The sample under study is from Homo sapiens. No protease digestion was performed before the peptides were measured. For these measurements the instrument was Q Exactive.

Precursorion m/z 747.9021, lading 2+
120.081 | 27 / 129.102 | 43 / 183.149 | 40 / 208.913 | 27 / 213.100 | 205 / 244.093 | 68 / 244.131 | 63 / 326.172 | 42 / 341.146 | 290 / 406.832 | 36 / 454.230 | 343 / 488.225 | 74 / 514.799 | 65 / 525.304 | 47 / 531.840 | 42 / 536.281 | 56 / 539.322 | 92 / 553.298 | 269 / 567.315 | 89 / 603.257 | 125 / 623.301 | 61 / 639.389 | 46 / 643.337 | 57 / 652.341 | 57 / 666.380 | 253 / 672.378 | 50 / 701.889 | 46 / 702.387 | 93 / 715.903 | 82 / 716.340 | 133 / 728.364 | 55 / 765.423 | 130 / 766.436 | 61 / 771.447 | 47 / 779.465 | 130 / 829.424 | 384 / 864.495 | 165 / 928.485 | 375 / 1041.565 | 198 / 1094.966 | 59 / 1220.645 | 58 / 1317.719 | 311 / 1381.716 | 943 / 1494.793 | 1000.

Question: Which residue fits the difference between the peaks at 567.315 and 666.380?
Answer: The distance between the peaks is 99.065, which fits the residue mass of valine (V), 99.068.

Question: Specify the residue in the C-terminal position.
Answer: It is glycine (G).

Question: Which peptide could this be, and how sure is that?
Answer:
* IPDQLVILDM[Oxidation]KHG	99%

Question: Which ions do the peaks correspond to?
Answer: 183.149 a2, 213.100 y2, 244.093 DQ internal, 326.172 b3, 341.146 PDQ internal, 454.230 b4, 488.225 y4, 539.322 a5, 553.298 PDQLV internal, 567.315 b5, 603.257 y5, 652.341 y6-CH4SO, 666.380 b6, 715.903 prec-CH4SO++, 716.340 y6, 765.423 y7-CH4SO, 779.465 b7, 829.424 y7, 864.495 y8-CH4SO, 928.485 y8, 1041.565 y9, 1317.719 y12-CH4SO, 1381.716 y12, 1494.793 prec

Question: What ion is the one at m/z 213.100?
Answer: m/z 213.100 represents y2, namely the last 2 residues (HG), charge 1+.

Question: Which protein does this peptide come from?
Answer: Transmembrane emp24 domain-containing protein 10 (TMED10, P49755), residues 117 to 129.

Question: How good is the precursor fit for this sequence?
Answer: The calculated m/z equals 747.9029; accordingly, the error equals -1.0 ppm.

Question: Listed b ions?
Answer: b3, b4, b5, b6 and b7.